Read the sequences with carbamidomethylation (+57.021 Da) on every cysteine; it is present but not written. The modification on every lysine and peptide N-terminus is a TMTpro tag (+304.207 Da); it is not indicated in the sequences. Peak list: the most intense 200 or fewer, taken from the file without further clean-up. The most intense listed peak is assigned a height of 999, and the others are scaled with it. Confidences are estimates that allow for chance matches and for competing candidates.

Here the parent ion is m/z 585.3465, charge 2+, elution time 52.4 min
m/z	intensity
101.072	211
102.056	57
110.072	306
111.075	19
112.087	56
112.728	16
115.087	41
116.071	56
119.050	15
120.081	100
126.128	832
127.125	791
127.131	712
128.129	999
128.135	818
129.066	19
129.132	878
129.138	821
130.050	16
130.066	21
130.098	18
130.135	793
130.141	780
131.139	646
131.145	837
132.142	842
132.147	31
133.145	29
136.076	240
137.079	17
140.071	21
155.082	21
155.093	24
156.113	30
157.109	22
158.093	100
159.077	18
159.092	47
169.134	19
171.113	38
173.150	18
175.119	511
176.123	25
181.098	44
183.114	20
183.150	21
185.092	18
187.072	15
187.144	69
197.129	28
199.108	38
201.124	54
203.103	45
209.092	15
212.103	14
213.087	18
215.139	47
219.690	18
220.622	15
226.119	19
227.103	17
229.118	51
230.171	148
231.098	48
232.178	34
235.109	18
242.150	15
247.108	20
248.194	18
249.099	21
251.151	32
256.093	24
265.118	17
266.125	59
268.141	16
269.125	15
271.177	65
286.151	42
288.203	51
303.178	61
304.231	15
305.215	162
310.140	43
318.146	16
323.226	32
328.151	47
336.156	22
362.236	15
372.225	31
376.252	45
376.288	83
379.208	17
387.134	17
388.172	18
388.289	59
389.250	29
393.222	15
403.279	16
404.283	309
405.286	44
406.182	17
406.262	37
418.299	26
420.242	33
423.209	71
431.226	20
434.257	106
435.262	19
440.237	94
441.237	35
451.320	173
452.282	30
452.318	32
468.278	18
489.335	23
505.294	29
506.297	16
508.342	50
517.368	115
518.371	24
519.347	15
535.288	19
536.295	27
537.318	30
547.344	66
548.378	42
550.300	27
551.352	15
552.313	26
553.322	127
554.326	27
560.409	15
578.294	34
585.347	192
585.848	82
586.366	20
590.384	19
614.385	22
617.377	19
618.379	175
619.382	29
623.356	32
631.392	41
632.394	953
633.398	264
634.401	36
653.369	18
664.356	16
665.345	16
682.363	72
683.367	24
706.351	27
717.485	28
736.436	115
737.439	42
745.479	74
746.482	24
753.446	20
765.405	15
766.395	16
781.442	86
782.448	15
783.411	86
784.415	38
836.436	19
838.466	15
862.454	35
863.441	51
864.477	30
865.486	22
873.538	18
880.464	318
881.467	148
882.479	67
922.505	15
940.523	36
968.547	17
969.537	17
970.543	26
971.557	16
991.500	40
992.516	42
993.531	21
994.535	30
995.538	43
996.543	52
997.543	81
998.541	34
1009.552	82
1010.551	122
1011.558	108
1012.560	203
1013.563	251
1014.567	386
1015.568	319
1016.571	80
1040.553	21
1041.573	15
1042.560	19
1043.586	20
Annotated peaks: 175.119 y1, 288.203 y2, 389.250 y3, 552.313 y4, 623.356 y5, 736.436 y6, 434.257 b1, 547.344 b2, 618.379 b3, 781.442 b4, 157.109 y1-H2O, 158.093 y1-NH3, 271.177 y2-NH3, 372.225 y3-NH3, 535.288 y4-NH3, 303.178 y5-H2O^2, 864.477 b5-H2O, 406.262 a1, 519.347 a2, 590.384 a3, 753.446 a4, 585.347 precursor^2, 318.146 internal AYT-H2O, 336.156 internal AYT, 102.056 imm E, 112.087 imm R-NH3, 136.076 imm Y, 305.215 tag ion, 126.128 reporter, 127.125 reporter, 127.131 reporter, 128.129 reporter, 128.135 reporter, 129.132 reporter, 129.138 reporter, 130.135 reporter, 130.141 reporter, 131.139 reporter, 131.145 reporter, 132.142 reporter, 132.147 reporter, 133.145 reporter, 137.079 imm Y M+1, 176.123 y1 M+1, 435.262 b1 M+1, 585.848 precursor^2 M+1, 619.382 b3 M+1, 737.439 y6 M+1, 782.448 b4 M+1, 865.486 b5-H2O M+1
Interpretation: ELAYTLR
Confidence: likely
Other contenders: ELAYTIR, long shot
Another precursor seems to contribute: VLDIQPTEIHQR, charge 3, m/z 585.00; its peaks: 440.237 y3, 517.368 b2, 553.322 y4, 632.394 b3, 682.363 y5, 745.479 b4, 783.411 y6, 873.538 b5, 880.464 y7

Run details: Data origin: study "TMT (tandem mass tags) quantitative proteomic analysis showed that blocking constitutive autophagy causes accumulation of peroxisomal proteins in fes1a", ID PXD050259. The sample was sourced from Arabidopsis thaliana. Sample details: material: seedlings; medium: MS solid medium. The digest was prepared with trypsin. The measurements used Q Exactive HF as the mass spectrometer and HCD for fragmentation.